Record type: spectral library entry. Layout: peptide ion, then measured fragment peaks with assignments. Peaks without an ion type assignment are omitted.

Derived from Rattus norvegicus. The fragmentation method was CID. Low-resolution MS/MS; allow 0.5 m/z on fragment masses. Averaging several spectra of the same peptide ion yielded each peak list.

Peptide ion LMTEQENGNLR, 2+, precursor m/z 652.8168
m/z 288.2 (8) <y2>
m/z 402.4 (6) <y3>
m/z 457.2 (6) <b4-H2O>
m/z 459.3 (20) <y4>
m/z 531.0 (52) <y9(2+)>
m/z 573.4 (32) <y5>
m/z 574.4 (10) <y5 M+1>
m/z 587.4 (9) <y10-H2O(2+)>
m/z 596.4 (9) <y10(2+)>
m/z 603.3 (7) <b5>
m/z 643.8 (100) <prec-H2O(2+)>
m/z 702.4 (36) <y6>
m/z 703.4 (11) <y6 M+1>
m/z 732.3 (7) <b6>
m/z 813.4 (8) <y7-NH3>
m/z 830.5 (43) <y7>
m/z 831.5 (18) <y7 M+1>
m/z 959.5 (20) <y8>
m/z 960.5 (8) <y8 M+1>
m/z 1043.5 (9) <y9-NH3>
m/z 1060.5 (52) <y9>
m/z 1061.6 (23) <y9 M+1>
m/z 1130.5 (6) <b10>
Match probability: 0.99

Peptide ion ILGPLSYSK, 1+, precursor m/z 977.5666
m/z 484.3 (20) <y4>
m/z 485.3 (3) <y4 M+1>
m/z 694.4 (31) <y6>
m/z 695.5 (7) <y6 M+1>
m/z 726.4 (16) <b7-H2O>
m/z 727.5 (4) <b7-H2O M+1>
m/z 733.4 (15) <y7-H2O>
m/z 734.4 (5) <y7-H2O M+1>
m/z 744.4 (9) <b7>
m/z 751.4 (100) <y7>
m/z 752.4 (28) <y7 M+1>
m/z 864.5 (11) <y8>
m/z 865.6 (4) <y8 M+1>
m/z 959.6 (68) <prec-H2O>
Match probability: 0.99

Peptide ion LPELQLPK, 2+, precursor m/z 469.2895
m/z 211.1 (2) <b2>
m/z 244.2 (4) <y2>
m/z 357.3 (2) <y3>
m/z 413.0 (100) <y7(2+)>
m/z 453.3 (3) <b4>
m/z 581.3 (2) <b5>
m/z 598.4 (4) <y5>
m/z 599.4 (2) <y5 M+1>
m/z 694.4 (3) <b6>
m/z 695.4 (1) <b6 M+1>
m/z 727.5 (14) <y6>
m/z 728.5 (5) <y6 M+1>
m/z 824.5 (7) <y7>
m/z 825.5 (3) <y7 M+1>
Match probability: 0.99

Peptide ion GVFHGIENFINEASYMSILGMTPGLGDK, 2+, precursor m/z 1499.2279
m/z 586.4 (100) <y6>
m/z 687.4 (63) <y7>
m/z 875.4 (94) <y9>
m/z 876.5 (34) <y9 M+1>
m/z 988.5 (84) <y10>
m/z 989.5 (38) <y10 M+1>
m/z 1001.5 (37) <b9>
m/z 1114.5 (73) <b10>
m/z 1115.6 (41) <b10 M+1>
m/z 1188.5 (69) <y12>
m/z 1189.6 (40) <y12 M+1>
m/z 1228.6 (33) <b11>
m/z 1319.6 (54) <y13>
m/z 1320.6 (30) <y13 M+1>
m/z 1347.9 (37) <y25(2+)>
m/z 1357.6 (69) <b12>
m/z 1358.7 (45) <b12 M+1>
m/z 1421.4 (27) <y26(2+)>
m/z 1428.6 (79) <b13>
m/z 1429.7 (55) <b13 M+1>
m/z 1482.7 (76) <y14>
m/z 1483.6 (32) <y14 M+1>
m/z 1569.6 (53) <y15>
m/z 1570.7 (37) <y15 M+1>
m/z 1640.7 (52) <y16>
m/z 1641.7 (39) <y16 M+1>
m/z 1678.7 (51) <b15>
m/z 1679.8 (33) <b15 M+1>
m/z 1809.7 (74) <b16>
m/z 1810.7 (66) <b16 M+1>
m/z 1883.8 (68) <y18>
m/z 1884.8 (58) <y18 M+1>
m/z 1996.9 (28) <y19>
Match probability: 0.99

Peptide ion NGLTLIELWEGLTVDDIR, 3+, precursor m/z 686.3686
m/z 285.2 (16) <b3>
m/z 288.3 (24) <y2>
m/z 403.3 (14) <y3>
m/z 518.3 (87) <y4>
m/z 519.3 (12) <y4 M+1>
m/z 602.6 (20) <y10(2+)>
m/z 612.3 (35) <b6>
m/z 617.4 (78) <y5>
m/z 618.4 (15) <y5 M+1>
m/z 658.7 (15) <y11(2+)>
m/z 670.5 (40) <b12(2+)>
m/z 711.9 (16) <b13-H2O(2+)>
m/z 714.6 (17) <y12-H2O(2+)>
m/z 718.4 (65) <y6>
m/z 719.4 (14) <y6 M+1>
m/z 721.0 (47) <b13(2+)>
m/z 723.6 (31) <y12(2+)>
m/z 741.3 (12) <b7>
m/z 761.5 (100) <b14-H2O(2+)>
m/z 770.2 (32) <b14(2+)>
m/z 827.7 (19) <y14-H2O(2+) or b15(2+)>
m/z 854.4 (21) <b8>
m/z 876.4 (15) <b16-H2O(2+)>
m/z 887.0 (21) <y15(2+)>
m/z 888.5 (23) <y8>
m/z 942.1 (34) <b17(2+)>
m/z 1040.4 (15) <b9>
m/z 1169.4 (14) <b10>
Match probability: 0.99